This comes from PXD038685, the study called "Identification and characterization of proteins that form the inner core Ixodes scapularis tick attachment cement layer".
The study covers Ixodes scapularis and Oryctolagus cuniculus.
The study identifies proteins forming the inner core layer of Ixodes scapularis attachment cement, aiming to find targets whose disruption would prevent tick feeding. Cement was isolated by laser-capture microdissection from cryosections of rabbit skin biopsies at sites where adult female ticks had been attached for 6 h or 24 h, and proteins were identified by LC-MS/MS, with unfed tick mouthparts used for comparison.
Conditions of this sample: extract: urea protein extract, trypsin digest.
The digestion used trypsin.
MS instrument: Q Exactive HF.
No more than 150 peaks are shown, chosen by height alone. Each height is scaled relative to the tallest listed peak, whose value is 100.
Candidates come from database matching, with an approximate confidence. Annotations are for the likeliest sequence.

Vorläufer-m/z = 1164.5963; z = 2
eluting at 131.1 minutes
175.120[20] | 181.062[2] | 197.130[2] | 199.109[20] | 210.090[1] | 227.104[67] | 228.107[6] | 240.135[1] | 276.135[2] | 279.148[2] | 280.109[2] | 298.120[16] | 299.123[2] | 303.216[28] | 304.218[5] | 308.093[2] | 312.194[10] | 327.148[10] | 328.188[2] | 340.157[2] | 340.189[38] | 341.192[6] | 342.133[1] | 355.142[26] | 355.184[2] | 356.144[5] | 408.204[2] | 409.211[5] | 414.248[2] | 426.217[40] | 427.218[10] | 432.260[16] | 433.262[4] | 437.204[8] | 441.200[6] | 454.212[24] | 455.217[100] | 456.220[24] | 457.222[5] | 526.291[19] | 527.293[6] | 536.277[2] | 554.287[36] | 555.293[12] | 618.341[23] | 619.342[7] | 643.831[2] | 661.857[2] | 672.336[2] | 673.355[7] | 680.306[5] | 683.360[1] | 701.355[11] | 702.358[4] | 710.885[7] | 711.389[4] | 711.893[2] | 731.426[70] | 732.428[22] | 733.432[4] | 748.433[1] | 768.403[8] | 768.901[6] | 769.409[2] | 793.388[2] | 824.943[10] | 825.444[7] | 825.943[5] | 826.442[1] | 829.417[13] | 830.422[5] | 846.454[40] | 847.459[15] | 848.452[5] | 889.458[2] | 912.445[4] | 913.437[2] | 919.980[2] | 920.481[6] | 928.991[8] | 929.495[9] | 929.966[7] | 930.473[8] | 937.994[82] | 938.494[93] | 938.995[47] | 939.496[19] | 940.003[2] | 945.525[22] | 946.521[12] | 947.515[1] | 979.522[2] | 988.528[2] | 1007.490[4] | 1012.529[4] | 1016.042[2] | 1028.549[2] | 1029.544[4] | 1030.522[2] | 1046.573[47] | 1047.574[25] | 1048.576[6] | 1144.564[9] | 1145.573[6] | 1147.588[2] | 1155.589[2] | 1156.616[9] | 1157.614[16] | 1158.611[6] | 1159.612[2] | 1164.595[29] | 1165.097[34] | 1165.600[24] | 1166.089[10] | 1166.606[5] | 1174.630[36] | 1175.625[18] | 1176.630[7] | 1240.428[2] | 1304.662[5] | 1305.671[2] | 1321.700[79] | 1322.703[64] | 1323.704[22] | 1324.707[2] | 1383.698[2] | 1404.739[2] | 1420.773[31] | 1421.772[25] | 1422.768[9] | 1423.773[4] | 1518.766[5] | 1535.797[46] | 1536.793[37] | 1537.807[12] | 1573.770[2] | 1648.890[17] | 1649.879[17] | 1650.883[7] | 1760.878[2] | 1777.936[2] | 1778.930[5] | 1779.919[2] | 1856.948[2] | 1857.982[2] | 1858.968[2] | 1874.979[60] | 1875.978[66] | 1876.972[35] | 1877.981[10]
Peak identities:
  175.120 y1 +R
  303.216 y2 +K
  432.260 y3 +E
  618.341 y4 +W
  731.426 y5 +L
  846.454 y6 +D
  945.525 y7 +V
  1046.573 y8 +T
  1174.630 y9 +Q
  1321.700 y10 +F
  1420.773 y11 +V
  710.885 y11^2+
  1535.797 y12 +D
  768.403 y12^2+
  1648.890 y13 +I
  824.943 y13^2+
  1777.936 y14 +E
  889.458 y14^2+
  1874.979 y15 +P
  937.994 y15^2+
  1016.042 y17^2+ +GV
  298.120 b2 +(-17.03)-QW
  355.142 b3 +G
  454.212 b4 +V
  680.306 b6 +PE
  793.388 b7 +I
  1007.490 b9 +DV
  414.248 y3-H2O
  1029.544 y8-NH3
  1156.616 y9-H2O
  1157.614 y9-NH3
  1304.662 y10-NH3
  1518.766 y12-NH3
  928.991 y15-H2O^2+
  280.109 b2-H2O
  327.148 a3
  426.217 a4
  1155.589 p-H2O^2+
  1164.595 p^2+
  197.130 internal-VP
  199.109 internal-PE-CO
  227.104 internal-PE
  276.135 internal-FQ
  328.188 internal-IDV
  340.189 internal-PEI
  455.217 internal-PEID
  554.287 internal-PEIDV
  701.355 internal-PEIDVF
  228.107 internal-PE 13C
  299.123 b2 13C
  304.218 y2 13C
  341.192 internal-PEI 13C
  356.144 b3 13C
  427.218 a4 13C
  433.262 y3 13C
  456.220 internal-PEID 13C
  457.222 internal-PEID 13C2
  555.293 internal-PEIDV 13C
  619.342 y4 13C
  702.358 internal-PEIDVF 13C
  711.389 y11^2+ 13C
  711.893 y11^2+ 13C2
  732.428 y5 13C
  733.432 y5 13C2
  768.901 y12^2+ 13C
  825.444 y13^2+ 13C
  825.943 y13^2+ 13C2
  826.442 y13^2+ 13C3
  847.459 y6 13C
  929.495 y15-H2O^2+ 13C
  938.494 y15^2+ 13C
  938.995 y15^2+ 13C2
  939.496 y15^2+ 13C3
  946.521 y7 13C
  1047.574 y8 13C
  1048.576 y8 13C2
  1158.611 y9-NH3 13C
  1159.612 y9-NH3 13C2
  1165.097 p^2+ 13C
  1165.600 p^2+ 13C2
  1175.625 y9 13C
  1176.630 y9 13C2
  1305.671 y10-NH3 13C
  1322.703 y10 13C
  1323.704 y10 13C2
  1324.707 y10 13C3
  1421.772 y11 13C
  1422.768 y11 13C2
  1423.773 y11 13C3
  1536.793 y12 13C
  1537.807 y12 13C2
  1649.879 y13 13C
  1650.883 y13 13C2
  1875.978 y15 13C
  1876.972 y15 13C2
  1877.981 y15 13C3
Candidate: (-17.03)-QWGVPEIDVFQTVDLWEKR
Posterior probability: 0.99
Modified residues: cyclisation to pyroglutamate on the N-terminus | Chemical formula: C109H158N26O31 | Explained intensity: 90% | Cleavages seen: 17 of 18